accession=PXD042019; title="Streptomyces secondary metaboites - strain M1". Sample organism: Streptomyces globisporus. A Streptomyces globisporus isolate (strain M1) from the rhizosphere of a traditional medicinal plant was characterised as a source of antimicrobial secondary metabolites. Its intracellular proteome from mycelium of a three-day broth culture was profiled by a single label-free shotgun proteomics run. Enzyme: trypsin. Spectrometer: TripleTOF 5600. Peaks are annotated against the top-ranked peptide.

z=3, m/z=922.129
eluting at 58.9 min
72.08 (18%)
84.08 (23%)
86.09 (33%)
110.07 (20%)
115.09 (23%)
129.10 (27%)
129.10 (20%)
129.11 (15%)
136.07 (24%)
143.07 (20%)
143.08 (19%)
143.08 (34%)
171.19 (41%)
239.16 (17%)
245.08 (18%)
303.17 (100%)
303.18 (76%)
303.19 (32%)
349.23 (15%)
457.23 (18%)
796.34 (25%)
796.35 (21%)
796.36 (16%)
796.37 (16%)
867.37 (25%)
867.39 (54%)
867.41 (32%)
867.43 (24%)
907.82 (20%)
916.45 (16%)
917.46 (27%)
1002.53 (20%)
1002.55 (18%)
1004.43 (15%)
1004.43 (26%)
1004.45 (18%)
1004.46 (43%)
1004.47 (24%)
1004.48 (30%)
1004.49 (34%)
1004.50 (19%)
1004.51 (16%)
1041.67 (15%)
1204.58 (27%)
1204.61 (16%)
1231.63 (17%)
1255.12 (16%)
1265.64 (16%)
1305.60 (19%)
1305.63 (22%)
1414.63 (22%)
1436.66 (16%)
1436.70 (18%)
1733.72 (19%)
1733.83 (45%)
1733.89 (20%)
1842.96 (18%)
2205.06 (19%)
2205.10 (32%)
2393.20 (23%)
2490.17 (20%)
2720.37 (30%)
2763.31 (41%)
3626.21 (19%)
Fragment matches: y2 +QR at 303.18; y6 at 796.36; y7 +A at 867.39; y8 +H at 1004.46; y10 +TV at 1204.58; y11 +T at 1305.63; y12 +M at 1436.66; y16^2 at 917.46; y18^2 +GI at 1002.53; y22^2 at 1255.12; b1 +[Carbamyl]-V at 143.08; b22^2 at 1231.63; a1 at 115.09; parent-NH3^3 at 916.45; V immonium at 72.08; H immonium at 110.07; Y immonium at 136.07
Possible identities:
1. [Carbamyl]-VLDENFGIVKGLMTTVHAYTNDQR: less likely